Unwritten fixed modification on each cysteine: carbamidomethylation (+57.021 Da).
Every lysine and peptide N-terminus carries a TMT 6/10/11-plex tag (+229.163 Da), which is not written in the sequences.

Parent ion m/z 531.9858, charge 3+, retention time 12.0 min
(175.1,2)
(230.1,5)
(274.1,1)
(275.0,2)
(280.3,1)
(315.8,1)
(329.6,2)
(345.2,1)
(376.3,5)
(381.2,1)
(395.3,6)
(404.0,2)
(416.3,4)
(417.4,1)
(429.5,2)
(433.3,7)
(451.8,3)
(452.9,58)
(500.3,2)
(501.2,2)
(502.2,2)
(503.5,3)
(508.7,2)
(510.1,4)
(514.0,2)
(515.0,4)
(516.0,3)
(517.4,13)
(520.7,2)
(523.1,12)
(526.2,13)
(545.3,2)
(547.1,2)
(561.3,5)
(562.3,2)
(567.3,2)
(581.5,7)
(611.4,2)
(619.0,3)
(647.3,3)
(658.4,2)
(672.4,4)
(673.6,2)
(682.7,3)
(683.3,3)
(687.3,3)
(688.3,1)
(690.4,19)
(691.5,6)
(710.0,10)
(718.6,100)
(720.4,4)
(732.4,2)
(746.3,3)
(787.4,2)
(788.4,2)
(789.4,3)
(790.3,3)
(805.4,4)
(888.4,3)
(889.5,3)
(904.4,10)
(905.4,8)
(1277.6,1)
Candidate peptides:
* KAMDEQGK (very strong, 99%)
Modified residues: only the fixed ones | Molecular formula: C60[13C]12H123N14[15N]3O20S | Calculated mass: 1592.9165 Da | Error: +12.0 ppm | Share of listed intensity explained: 42% | Cleavages seen: 6 of 7 | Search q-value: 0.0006 | Protein: DNA-binding protein H-NS (hns, P0ACG0) | Species: Escherichia coli | Neutral mass: 1592.936 Da | Order not fixed by the main ion series: K1-A2
Peak annotations:
376.3	y1
395.3	b3++
433.3	y2
452.9	b4++
517.4	b5++
526.2	precursor-H2O+++
561.3	y3
562.3	y3 M+1
581.5	b6++
658.4	b2
672.4	y4-H2O
690.4	y4
691.5	y4 M+1
788.4	y5-NH3
789.4	b3
805.4	y5
904.4	b4

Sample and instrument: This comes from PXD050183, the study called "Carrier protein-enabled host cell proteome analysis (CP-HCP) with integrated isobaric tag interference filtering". Species: Escherichia coli. The sample: strain: DH5-alpha; material: cell lysate digest; medium: LB broth. Proteins were digested with trypsin. The measurements used Orbitrap Fusion as the mass spectrometer and CID for fragmentation. Fragments were measured at unit resolution, so match them within 0.5 m/z.